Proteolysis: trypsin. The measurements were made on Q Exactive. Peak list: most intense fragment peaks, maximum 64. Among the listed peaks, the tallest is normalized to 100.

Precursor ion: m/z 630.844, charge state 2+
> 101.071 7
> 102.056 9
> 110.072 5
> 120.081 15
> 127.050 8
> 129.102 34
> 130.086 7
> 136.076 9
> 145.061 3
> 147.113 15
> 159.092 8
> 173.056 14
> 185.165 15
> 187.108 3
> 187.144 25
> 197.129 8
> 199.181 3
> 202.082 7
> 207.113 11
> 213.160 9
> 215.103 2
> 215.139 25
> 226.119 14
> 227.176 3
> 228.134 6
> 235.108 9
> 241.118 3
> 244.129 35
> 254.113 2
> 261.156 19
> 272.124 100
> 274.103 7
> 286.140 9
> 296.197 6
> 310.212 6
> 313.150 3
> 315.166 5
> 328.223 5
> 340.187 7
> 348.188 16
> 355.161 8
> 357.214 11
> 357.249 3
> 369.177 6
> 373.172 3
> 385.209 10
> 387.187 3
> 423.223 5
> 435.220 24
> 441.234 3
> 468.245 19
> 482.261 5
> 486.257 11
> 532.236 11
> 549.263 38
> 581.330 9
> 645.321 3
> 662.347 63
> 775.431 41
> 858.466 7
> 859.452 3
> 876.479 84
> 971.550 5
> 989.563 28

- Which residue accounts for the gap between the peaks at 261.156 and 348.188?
  A residue mass of 87.032, that of serine (S), matches the observed gap of 87.032.

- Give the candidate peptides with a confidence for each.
  GDVLTLLNSSNK (near certain, 99%)

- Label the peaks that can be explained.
  129.102: y(1)-18, 130.086: y(1)-17, 145.061: a(2), 147.113: y(1), 173.056: b(2), 185.165: int(VL-28), 187.108: int(DV-28), 187.144: int(LT-28), 197.129: int(LT-18), 199.181: int(LL-28), 202.082: int(NS), 213.160: int(VL), 215.103: int(DV), 215.139: int(LT), 227.176: int(LL), 228.134: int(LN), 244.129: a(3), 254.113: b(3)-18, 261.156: y(2), 272.124: b(3), 310.212: int(LTL-18), 315.166: int(LNS), 328.223: int(LTL), 348.188: y(3), 357.214: a(4), 385.209: b(4), 435.220: y(4), 468.245: b(5)-18, 486.257: b(5), 532.236: y(5)-17, 549.263: y(5), 581.330: b(6)-18, 645.321: y(6)-17, 662.347: y(6), 775.431: y(7), 858.466: y(8)-18, 859.452: y(8)-17, 876.479: y(8), 971.550: y(9)-18, 989.563: y(9)

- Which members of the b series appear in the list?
  b2, b3, b4 and b5.

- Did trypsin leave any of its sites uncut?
  The peptide contains none.